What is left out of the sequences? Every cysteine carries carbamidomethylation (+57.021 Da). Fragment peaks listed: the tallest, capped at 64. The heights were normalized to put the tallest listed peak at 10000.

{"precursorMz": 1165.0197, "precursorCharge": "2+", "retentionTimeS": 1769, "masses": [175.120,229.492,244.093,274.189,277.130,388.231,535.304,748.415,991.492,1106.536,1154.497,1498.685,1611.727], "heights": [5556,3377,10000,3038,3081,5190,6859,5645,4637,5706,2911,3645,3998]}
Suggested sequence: DQVNNFNNNYDQDNVFNVR
ID confidence: very high
Could also be: none close
Molecular formula: C98H141N31O36
Precursor error: +4.0 ppm
Explained intensity: 80%
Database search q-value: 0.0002
Residues the ladder does not order: D1-Q2, V3-F6, N7-Y10, Q12-D13, N14-V15
Identified fragments:
y1 175.120
b2 244.093
y2 274.189
y3 388.231
y4 535.304
y6 748.415
y8 991.492
y9 1106.536
y13 1611.727

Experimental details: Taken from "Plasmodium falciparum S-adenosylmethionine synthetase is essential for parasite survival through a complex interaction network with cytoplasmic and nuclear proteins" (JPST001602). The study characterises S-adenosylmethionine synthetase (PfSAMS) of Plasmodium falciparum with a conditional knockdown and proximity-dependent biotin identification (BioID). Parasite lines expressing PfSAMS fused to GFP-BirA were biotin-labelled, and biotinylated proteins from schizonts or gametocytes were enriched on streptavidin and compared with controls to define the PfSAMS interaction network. Proteins were subjected to digestion with trypsin. The experiment used HCD for fragmentation.